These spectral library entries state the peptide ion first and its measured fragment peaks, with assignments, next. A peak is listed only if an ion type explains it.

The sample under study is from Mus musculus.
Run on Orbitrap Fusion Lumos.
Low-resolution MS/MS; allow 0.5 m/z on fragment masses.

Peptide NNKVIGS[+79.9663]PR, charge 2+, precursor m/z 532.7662
175.08	38	y1
201.09	6	a2
211.19	3	b2-18
229.12	8	b2
254.14	3	y2-18
272.22	47	y2
341.22	3	y3-98
484.04	100	precursor-98(2+)
569.34	2	b5
695.39	18	b7-98
696.40	8	b7-98+i
793.45	3	b7
Match confidence: 95%

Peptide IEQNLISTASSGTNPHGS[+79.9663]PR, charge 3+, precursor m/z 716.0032
175.11	44	y1
215.14	36	a2
243.07	45	b2
255.22	21	y2-17
272.19	100	y2
341.21	26	y3-98
354.17	20	b3-17
398.25	29	y4-98
439.31	37	y3
535.42	33	y5-98
545.39	24	y10(2+)
573.27	26	b11(2+)
598.25	22	b5
632.34	39	y6-98
674.72	25	y13(2+)
718.50	31	y14(2+)
730.29	22	y6
903.54	22	y18-98(2+)
1078.51	23	y11-98
Match confidence: 99%

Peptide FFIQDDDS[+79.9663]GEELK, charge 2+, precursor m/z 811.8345
129.10	27	y1-18
147.15	23	y1
242.10	21	y2-18
260.03	29	y2
267.10	100	a2
295.10	52	b2
389.29	15	y3
500.32	15	y4-18
575.36	20	y5
644.34	14	y6-98
742.18	14	y6
759.36	16	y7-98
989.54	23	y9-98
1230.64	21	y11-98
Match confidence: 99%

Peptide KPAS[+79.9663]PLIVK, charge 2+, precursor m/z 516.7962
129.08	100	y1-18
147.10	99	y1
209.15	47	b2-17
226.20	32	b2
246.20	64	y2
279.21	21	b3-18
359.22	19	y3
366.16	36	b4-98
569.40	30	y5
576.35	18	b6-98
638.38	29	y6-98
674.37	25	b6
689.48	30	b7-98
709.47	37	y7-98
787.41	22	b7
788.47	25	b8-98
806.49	55	y8-98
807.48	32	y7
Match confidence: 99%